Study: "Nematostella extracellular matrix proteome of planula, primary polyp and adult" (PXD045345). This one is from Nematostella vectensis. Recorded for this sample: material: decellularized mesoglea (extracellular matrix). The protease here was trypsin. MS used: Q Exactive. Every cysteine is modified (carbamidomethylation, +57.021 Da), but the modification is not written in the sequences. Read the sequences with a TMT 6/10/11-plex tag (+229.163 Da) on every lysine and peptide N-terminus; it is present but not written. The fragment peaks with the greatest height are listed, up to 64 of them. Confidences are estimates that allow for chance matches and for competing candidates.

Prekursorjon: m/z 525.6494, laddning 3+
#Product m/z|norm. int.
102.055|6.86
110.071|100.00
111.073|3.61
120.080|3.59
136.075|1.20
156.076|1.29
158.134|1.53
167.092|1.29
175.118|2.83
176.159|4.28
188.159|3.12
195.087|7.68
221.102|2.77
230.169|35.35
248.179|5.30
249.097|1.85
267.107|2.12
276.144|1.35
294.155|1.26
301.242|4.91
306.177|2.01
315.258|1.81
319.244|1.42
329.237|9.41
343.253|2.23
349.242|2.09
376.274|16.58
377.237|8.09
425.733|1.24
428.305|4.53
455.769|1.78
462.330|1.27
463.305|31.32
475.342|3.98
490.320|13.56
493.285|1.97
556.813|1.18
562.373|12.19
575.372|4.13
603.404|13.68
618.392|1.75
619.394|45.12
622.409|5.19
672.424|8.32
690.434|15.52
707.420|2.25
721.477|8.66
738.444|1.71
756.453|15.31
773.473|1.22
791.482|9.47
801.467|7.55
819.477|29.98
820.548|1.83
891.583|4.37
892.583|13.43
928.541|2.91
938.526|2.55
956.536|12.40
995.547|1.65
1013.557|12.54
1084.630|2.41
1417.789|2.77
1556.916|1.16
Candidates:
1) FLLSEHGVSK - almost certain
Calculated mass: 1573.9234 Da | Share of listed intensity explained: 80% | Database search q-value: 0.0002 | Residues whose order the peaks leave open: none
Assignments:
102.055	E immonium
110.071	H immonium
111.073	H immonium isotope
120.080	F immonium
167.092	internal HG-CO
195.087	internal HG
230.169	cleaved tag
249.097	internal EH-H2O
267.107	internal EH
294.155	internal HGV
349.242	a1+
376.274	y1+
377.237	b1+
462.330	a2+
463.305	y2+
490.320	b2+
556.813	b8++
562.373	y3+
603.404	b3+
619.394	y4+
672.424	b4-H2O+
690.434	b4+
738.444	y5-H2O+
756.453	y5+
791.482	a5+
801.467	b5-H2O+
819.477	b5+
928.541	a6+
938.526	b6-H2O+
956.536	b6+
995.547	b7-H2O+
1013.557	b7+